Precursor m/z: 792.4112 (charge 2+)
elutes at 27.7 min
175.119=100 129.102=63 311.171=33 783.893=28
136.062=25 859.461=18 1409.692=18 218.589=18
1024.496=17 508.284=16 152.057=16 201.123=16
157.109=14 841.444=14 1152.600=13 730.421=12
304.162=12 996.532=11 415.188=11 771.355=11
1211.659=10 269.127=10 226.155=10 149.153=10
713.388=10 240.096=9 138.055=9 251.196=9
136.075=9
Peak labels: y1 +R at 175.12, y2 +E at 304.16, y6 at 730.42, y7 +E at 859.46, y8 2+ +R at 508.28, b3 +(-17.03)-QGA at 240.10, b10 at 1024.50, b11 +K at 1152.60, b13 +QE at 1409.69, y1-H2O at 157.11, y3-NH3 at 415.19, y6-NH3 at 713.39, y7-H2O at 841.44, prec-NH3 2+ at 783.89, int. VT at 201.12
Matches:
1. (-17.03)-QGAVTEREGLKQER (firm)
Precursor error: +1.0 ppm; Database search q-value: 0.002; Order not fixed by the main ion series: Q1-A3, V4-E6, G9-L10

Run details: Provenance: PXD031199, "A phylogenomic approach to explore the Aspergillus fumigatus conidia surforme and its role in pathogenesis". The sample: material: conidial surface peptides (trypsin shaving); medium: potato dextrose agar. enzyme=trypsin. Data acquired on Q Exactive HF.